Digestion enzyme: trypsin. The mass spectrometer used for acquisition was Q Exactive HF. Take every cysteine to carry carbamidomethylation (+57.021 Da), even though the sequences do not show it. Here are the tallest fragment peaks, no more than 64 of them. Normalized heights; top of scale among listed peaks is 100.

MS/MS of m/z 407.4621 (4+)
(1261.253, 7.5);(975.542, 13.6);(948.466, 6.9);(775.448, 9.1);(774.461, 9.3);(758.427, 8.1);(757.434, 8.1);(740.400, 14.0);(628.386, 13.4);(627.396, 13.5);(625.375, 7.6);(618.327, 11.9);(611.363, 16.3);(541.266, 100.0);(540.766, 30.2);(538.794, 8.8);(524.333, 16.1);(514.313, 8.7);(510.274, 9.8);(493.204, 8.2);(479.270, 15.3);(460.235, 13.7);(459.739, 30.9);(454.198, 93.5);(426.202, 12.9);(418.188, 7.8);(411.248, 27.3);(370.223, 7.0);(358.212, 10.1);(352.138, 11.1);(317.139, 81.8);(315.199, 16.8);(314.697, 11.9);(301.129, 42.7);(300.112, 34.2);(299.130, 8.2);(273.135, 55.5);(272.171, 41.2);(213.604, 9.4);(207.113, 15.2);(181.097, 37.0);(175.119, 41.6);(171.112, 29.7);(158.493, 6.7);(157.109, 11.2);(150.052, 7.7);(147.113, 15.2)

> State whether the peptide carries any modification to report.
No reportable modification.

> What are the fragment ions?
147.113 y1 +K; 358.212 y3 +PN; 514.313 y4 +R; 627.396 y5 +I; 774.461 y6 +F; 975.542 y9 +GGS; 538.794 y10^2 +T; 317.139 b2 +CR; 454.198 b3 +H; 757.434 y6-17; 479.270 y9-18^2; 299.130 b2-18; 300.112 b2-17; 418.188 b8-18^2; 426.202 a3

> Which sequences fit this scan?
CRHPTGGSFIRPNK
Probability: 99%
Also possible: none in contention

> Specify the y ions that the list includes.
y1, y3, y4, y5, y6, y9 and y10.

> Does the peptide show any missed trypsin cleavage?
1 found, after R2.

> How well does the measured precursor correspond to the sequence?
Computed m/z 407.4625, giving -1.0 ppm error.

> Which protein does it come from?
Tubulin-specific chaperone E (TBCE, Q15813), residues 61 to 74.